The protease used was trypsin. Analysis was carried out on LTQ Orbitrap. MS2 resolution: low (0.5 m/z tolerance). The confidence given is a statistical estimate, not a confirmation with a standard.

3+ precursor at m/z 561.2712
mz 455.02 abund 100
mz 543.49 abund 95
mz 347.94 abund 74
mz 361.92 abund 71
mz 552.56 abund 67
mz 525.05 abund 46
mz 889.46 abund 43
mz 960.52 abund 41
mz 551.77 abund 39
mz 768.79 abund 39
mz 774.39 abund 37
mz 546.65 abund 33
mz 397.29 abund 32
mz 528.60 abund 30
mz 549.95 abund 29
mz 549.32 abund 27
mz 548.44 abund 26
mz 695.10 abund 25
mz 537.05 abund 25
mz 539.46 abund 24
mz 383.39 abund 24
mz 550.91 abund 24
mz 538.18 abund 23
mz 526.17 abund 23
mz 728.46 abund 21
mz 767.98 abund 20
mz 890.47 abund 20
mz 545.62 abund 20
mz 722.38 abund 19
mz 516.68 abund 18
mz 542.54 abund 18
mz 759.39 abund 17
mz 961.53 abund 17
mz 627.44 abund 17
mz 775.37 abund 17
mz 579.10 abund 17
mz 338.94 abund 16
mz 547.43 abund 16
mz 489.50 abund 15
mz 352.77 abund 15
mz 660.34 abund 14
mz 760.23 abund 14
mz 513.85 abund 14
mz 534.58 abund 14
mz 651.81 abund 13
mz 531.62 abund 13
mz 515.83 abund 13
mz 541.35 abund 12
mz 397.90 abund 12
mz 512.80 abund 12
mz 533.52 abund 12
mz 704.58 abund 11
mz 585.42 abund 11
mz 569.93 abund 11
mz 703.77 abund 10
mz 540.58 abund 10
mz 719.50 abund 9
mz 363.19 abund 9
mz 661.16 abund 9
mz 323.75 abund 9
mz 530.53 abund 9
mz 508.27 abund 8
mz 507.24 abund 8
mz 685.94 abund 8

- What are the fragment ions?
    363.19 y3
  627.44 y5
  774.39 y6
  889.46 y7
  960.52 y8
  549.32 y9 2+
  719.50 y12 2+
  767.98 y13 2+
  585.42 b5
  722.38 b6
  361.92 b6 2+
  397.29 b7 2+
  455.02 b8 2+
  528.60 b9 2+
  579.10 b10 2+
  660.34 b11 2+
  703.77 b12 2+
  768.79 b13 2+
  508.27 y4-H2O
  775.37 y6 isotope
  890.47 y7 isotope
  961.53 y8 isotope

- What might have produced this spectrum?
  FPRPSHADFTYSEK
Probability: 99%

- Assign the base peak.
  That's b8 2+ at m/z 455.02, in other words the first 8 residues (FPRPSHAD), charge 2+.

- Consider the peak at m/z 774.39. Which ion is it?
  The peak at m/z 774.39 belongs to y6, i.e. the last 6 residues (FTYSEK), charge 1+.

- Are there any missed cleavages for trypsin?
  There are none.